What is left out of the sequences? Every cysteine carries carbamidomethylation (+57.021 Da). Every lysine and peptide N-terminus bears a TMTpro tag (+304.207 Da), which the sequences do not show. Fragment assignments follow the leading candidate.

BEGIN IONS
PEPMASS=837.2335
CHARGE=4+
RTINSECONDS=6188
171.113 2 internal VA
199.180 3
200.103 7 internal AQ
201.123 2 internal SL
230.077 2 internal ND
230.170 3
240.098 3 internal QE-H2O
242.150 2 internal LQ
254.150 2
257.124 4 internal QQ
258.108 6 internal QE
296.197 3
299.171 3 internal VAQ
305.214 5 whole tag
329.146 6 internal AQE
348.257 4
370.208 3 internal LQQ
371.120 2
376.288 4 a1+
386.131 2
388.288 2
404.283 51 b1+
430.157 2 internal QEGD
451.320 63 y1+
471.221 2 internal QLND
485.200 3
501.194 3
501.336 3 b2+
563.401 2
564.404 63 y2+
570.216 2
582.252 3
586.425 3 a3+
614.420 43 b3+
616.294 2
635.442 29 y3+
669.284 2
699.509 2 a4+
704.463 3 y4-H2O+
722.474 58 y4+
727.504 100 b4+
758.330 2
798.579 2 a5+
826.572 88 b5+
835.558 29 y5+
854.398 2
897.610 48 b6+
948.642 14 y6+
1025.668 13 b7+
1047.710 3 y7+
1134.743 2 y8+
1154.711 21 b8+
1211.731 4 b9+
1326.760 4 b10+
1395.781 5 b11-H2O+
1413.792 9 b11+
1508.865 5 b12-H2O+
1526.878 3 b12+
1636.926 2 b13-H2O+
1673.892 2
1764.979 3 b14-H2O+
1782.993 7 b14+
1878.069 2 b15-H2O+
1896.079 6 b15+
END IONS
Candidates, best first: {"VPILVAQEGDSLQQLNDSSVIISALK": "very strong, 99%"}
Chemical formula: C136[13C]14H255N33[15N]4O47
Calculated mass: 3344.9052 Da
Explained intensity: 94%
Cleavages seen: 22 of 25
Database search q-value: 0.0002
Source protein: Prostaglandin E synthase 2 (Ptges2, D4AE56)
Position in protein: 147-172
Taxon: Rattus norvegicus
Neutral mass: 3344.905 Da

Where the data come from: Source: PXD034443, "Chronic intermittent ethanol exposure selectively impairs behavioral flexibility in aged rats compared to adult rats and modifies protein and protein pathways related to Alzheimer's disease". The analysed material came from Rattus norvegicus. Sample conditions: material: hippocampus; time: aged (70 weeks old at start); tmt mix: ethanol gavage and water gavage rats; fraction: 9. The proteins had been digested by trypsin. Analysis was carried out on Q Exactive HF.